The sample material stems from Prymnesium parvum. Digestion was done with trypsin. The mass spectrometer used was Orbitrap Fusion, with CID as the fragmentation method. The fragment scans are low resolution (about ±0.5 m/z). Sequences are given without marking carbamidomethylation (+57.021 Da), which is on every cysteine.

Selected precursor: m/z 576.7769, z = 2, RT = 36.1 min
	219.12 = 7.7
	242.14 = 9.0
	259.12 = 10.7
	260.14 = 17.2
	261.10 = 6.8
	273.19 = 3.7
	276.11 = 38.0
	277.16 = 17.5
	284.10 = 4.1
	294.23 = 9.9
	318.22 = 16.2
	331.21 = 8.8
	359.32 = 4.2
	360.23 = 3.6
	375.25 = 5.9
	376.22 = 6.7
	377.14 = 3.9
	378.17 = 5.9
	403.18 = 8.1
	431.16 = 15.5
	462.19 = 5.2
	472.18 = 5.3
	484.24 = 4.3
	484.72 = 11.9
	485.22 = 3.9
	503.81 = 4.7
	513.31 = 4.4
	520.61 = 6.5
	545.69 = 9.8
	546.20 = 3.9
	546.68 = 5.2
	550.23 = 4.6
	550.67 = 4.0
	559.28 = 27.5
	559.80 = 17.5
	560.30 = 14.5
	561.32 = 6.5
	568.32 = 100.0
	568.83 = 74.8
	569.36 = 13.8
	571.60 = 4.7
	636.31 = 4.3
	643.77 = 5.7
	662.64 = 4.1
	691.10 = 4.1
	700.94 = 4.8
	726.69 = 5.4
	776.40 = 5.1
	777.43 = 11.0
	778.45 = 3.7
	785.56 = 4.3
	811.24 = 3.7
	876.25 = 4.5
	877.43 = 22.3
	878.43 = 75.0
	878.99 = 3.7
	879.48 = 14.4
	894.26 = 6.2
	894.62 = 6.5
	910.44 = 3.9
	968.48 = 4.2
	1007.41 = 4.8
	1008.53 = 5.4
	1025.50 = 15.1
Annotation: 276.11 is b2; 877.43 is y8; 260.14 is y2; 259.12 is b2-NH3; 242.14 is y2-H2O; 331.21 is y6++; 375.25 is y3; 462.19 is y4; 776.40 is y7; 876.25 is b8-NH3
Hits:
#1 FQTDQASDIK [99%]
Modified residues: none; Molecular formula: C49H77N13O19; Error: -5.7 ppm; Share of listed intensity explained: 17%; Protein match: Signal recognition particle 9 kDa protein (AB1Y20_014166, A0AB34IED8); Observed mass: 1151.539 Da; Order not shown by the fragments: F1-Q2, Q5-A6, I9-K10